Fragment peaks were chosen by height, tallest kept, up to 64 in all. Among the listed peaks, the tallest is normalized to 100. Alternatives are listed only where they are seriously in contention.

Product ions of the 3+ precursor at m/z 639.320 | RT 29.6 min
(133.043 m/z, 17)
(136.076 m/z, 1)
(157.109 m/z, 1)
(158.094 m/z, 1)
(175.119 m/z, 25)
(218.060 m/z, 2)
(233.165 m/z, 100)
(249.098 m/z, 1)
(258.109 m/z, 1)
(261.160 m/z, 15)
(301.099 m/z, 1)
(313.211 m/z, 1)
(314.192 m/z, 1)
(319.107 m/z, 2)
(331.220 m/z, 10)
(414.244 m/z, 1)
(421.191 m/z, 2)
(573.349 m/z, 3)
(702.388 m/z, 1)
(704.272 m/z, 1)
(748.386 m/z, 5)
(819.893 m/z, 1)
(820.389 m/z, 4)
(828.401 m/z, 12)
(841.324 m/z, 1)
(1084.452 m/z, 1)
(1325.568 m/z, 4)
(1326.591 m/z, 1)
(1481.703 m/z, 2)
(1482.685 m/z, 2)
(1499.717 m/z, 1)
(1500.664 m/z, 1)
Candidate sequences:
#1 FIC(cam)GTQEQHLELERR [high, 90%]
Modified residues: carbamidomethylation on C3
Molecular formula: C81H130N26O26S
Monoisotopic mass: 1914.9370 Da
Explained intensity: 91%
From protein: 2-amino-3-ketobutyrate coenzyme A ligase (kbl, A0AAD3X5W5)
Location: 80-94
Measured neutral mass: 1914.938 Da
Fragment assignments:
(133.043 m/z, 17) Imm-C(cam)
(136.076 m/z, 1) ?
(157.109 m/z, 1) y_1-H2O+
(158.094 m/z, 1) y_1-NH3+
(175.119 m/z, 25) y_1+
(218.060 m/z, 2) int(C(cam)G)
(233.165 m/z, 100) a_2+
(249.098 m/z, 1) ?
(258.109 m/z, 1) int(QE)
(261.160 m/z, 15) b_2+
(301.099 m/z, 1) int(C(cam)GT-H2O)
(313.211 m/z, 1) y_2-H2O+
(314.192 m/z, 1) y_2-NH3+
(319.107 m/z, 2) int(C(cam)GT)
(331.220 m/z, 10) y_2+
(414.244 m/z, 1) ?
(421.191 m/z, 2) b_3+
(573.349 m/z, 3) y_4+
(702.388 m/z, 1) y_5+
(704.272 m/z, 1) ?
(748.386 m/z, 5) y_12++
(819.893 m/z, 1) y_13-NH3++
(820.389 m/z, 4) ?
(828.401 m/z, 12) y_13++
(841.324 m/z, 1) ?
(1084.452 m/z, 1) b_9-NH3+
(1325.568 m/z, 4) ?
(1326.591 m/z, 1) b_11-NH3+
(1481.703 m/z, 2) ?
(1482.685 m/z, 2) ?
(1499.717 m/z, 1) ?
(1500.664 m/z, 1) ?

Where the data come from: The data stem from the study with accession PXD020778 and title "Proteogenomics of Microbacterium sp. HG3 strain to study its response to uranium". Taxon: Microbacterium sp. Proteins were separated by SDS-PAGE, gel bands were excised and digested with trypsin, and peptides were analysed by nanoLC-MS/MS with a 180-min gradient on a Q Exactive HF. Sample details: strain: HG3. The proteins were cleaved with trypsin. The data come from Q Exactive HF.